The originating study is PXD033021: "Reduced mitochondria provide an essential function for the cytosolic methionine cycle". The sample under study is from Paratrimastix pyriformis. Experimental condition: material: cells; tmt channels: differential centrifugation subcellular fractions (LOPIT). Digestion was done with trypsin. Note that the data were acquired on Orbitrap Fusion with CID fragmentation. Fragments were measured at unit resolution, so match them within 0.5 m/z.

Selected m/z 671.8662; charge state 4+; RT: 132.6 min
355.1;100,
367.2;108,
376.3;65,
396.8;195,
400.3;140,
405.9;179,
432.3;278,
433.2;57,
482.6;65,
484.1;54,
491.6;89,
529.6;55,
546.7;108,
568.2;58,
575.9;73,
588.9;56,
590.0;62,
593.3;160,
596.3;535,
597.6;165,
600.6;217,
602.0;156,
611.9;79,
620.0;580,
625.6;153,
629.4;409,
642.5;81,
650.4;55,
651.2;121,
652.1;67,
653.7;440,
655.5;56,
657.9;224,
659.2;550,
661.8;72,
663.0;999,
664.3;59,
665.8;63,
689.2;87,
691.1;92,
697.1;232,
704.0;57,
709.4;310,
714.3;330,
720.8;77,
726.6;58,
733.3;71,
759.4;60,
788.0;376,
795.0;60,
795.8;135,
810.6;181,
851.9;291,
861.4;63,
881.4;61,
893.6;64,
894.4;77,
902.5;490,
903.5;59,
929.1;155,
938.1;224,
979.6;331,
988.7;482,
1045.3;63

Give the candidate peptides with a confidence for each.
{"(+229.16)-GIPVITATQM(+15.99)LESMINNPRPTR": "99%"}

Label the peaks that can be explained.
355.1 = y3-H2O or b5++ | 400.3 = b2 | 405.9 = b6++ | 593.3 = y10++ | 596.3 = b4 | 602.0 = y15+++ | 657.9 = y11++ | 659.2 = y17+++ | 697.1 = y18+++ | 709.4 = b5 | 714.3 = y12++ | 788.0 = y13++ | 810.6 = b6 | 851.9 = y14++ | 881.4 = b7 | 902.5 = y15++ | 929.1 = y16-H2O++ | 938.1 = y16++ | 988.7 = y17++

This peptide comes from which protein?
Pyruvate kinase (PAPYR_3216, A0ABQ8UQ29), residues 277 to 298 (other genes whose proteins hold it: 1).